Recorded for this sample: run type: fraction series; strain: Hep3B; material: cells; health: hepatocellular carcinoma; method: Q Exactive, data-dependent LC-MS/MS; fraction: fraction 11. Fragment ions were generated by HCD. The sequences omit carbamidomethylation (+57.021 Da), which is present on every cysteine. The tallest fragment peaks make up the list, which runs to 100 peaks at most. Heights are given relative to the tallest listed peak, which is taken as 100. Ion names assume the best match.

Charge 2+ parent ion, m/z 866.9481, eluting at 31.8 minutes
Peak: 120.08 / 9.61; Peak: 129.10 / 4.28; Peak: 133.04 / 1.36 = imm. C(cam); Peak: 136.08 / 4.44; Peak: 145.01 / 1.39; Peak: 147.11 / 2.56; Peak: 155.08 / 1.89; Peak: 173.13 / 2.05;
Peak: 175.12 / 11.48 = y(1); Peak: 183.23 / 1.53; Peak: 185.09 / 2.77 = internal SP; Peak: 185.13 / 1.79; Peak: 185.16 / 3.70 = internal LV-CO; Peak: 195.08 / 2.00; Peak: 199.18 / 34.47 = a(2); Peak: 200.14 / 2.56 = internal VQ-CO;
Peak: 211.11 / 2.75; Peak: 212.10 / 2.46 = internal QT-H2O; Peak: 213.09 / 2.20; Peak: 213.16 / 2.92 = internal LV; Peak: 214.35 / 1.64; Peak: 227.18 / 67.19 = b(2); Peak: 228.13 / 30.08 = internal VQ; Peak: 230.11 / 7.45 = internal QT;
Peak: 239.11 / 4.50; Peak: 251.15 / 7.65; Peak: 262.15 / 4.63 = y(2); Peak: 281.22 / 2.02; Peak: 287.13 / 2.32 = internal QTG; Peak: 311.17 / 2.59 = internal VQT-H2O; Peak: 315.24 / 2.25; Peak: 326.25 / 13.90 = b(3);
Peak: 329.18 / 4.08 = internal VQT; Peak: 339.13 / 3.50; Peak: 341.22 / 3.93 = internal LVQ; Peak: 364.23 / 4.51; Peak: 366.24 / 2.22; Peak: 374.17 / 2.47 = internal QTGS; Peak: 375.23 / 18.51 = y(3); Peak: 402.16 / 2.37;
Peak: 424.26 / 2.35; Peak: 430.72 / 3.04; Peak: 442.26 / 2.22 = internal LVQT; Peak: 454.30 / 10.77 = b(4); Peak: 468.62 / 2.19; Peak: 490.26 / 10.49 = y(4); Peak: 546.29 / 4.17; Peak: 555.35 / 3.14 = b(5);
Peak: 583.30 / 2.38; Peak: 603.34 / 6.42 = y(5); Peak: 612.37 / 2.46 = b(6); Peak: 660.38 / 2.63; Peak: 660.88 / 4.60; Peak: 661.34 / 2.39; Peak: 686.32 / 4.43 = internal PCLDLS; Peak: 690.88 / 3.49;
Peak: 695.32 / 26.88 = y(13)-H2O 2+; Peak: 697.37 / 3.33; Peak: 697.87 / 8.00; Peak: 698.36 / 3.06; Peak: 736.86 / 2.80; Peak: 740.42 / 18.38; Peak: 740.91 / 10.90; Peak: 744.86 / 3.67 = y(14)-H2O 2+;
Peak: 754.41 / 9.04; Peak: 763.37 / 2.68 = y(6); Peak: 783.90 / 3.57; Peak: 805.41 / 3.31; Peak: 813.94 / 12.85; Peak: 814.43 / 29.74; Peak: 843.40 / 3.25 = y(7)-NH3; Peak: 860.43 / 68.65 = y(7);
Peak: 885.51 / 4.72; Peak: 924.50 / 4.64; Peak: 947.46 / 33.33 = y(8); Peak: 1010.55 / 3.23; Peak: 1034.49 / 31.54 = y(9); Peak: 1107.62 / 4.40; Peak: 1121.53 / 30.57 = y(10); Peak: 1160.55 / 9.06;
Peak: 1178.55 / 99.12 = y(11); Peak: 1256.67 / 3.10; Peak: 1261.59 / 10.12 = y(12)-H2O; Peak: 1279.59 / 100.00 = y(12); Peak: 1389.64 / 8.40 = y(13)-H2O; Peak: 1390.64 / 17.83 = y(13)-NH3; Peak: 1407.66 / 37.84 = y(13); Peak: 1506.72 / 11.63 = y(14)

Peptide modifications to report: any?
Negative.

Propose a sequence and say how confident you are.
  LLVQTGSSSPCLDLSR (prob. 99%)

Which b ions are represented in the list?
b2, b3, b4, b5 and b6.

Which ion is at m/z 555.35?
The ion observed at m/z 555.35 is b(5). It represents the first 5 residues (LLVQT), charge 1+.